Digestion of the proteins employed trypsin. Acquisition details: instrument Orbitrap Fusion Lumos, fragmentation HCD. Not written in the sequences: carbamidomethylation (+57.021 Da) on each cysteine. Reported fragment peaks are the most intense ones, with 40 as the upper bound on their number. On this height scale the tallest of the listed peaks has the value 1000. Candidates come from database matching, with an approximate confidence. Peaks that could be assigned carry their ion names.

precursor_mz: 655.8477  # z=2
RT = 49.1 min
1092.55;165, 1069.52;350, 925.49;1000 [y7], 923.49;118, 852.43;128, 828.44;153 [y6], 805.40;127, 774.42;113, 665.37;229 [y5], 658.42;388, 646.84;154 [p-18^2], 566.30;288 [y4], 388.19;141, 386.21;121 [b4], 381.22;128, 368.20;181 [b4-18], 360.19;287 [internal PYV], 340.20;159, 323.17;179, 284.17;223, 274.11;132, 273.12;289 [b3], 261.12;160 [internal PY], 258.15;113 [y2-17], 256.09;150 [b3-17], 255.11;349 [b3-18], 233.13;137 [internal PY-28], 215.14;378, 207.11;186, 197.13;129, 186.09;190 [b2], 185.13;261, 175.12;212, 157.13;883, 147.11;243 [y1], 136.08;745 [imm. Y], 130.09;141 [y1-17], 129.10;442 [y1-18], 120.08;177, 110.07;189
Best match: QGSIPYVYQQK, 99%
Formula: C60H91N15O18; Intensity explained: 53%; Bonds covered: 7 of 10; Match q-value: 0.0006